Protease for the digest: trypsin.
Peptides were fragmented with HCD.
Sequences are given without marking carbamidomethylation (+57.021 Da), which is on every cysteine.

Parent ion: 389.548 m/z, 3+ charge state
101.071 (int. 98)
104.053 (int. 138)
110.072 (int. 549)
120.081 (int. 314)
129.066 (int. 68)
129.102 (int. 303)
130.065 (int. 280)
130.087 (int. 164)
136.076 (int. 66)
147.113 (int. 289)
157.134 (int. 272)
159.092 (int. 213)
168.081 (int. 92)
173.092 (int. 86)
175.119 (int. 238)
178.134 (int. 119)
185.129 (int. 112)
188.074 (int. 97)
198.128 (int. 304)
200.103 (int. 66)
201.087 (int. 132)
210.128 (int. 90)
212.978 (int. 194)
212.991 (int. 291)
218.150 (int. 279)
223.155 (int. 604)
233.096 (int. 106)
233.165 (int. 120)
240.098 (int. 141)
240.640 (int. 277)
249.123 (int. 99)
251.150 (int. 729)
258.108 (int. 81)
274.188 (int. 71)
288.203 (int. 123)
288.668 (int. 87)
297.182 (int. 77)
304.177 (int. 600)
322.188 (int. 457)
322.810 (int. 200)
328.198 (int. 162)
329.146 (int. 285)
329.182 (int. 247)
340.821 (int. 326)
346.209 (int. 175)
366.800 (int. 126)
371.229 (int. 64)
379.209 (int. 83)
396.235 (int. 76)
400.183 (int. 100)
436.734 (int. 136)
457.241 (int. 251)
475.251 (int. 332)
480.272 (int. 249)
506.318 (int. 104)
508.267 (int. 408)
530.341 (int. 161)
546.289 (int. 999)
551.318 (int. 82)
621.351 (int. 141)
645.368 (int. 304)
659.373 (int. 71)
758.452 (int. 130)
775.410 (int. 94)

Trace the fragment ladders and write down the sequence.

The precursor at m/z 389.548 with charge 3+ has a neutral mass of 1165.622 Da.

Take water plus a proton (19.018) as the start and read the y series from the C-terminus:
y1 147.113: +128.095 = K
y2 218.150: +71.037 = A
y3 346.209: +128.059 = Q
y4 475.251: +129.042 = E
y5 546.289: +71.038 = A
y6 659.373: +113.084 = L/I
What remains between the final y ion and the whole peptide (MH+)? 507.26 = a gap, left open

Stepping through the b ions from the N-terminus, beginning from a proton (1.007):
b2 251.150: +250.143 = tentatively H + L/I, order unknown
b3 322.188: +71.038 = A
b4 508.267: +186.079 = W
b5 621.351: +113.084 = L/I

Putting the steps together: [gap 250.143]AWLAEQAK. This is not a full sequence. Mass does not tell L from I, so L stands for either.

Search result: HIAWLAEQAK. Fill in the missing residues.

250.143: HI, 250.143 by calculation
Calculated mass 1165.624 Da; observed 1165.622 Da.

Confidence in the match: 99%
Assignments:
| m/z | ion |
|---|---|
| 147.113 | y1 |
| 218.150 | y2 |
| 346.209 | y3 |
| 475.251 | y4 |
| 546.289 | y5 |
| 659.373 | y6 |
| 251.150 | b2 |
| 322.188 | b3 |
| 508.267 | b4 |
| 621.351 | b5 |
| 129.102 | y1-H2O |
| 130.087 | y1-NH3 |
| 328.198 | y3-H2O |
| 329.182 | y3-NH3 |
| 457.241 | y4-H2O |
| 304.177 | b3-H2O |
| 223.155 | a2 |
| 480.272 | a4 |
| 157.134 | int(IA-CO) |
| 173.092 | int(AE-CO) |
| 185.129 | int(IA) |
| 200.103 | int(QA) |
| 201.087 | int(AE) |
| 240.098 | int(EQ-H2O) |
| 258.108 | int(EQ) |
| 329.146 | int(AEQ) |
| 400.183 | int(AEQA) |
| 101.071 | imm Q |
| 110.072 | imm H |
| 159.092 | imm W |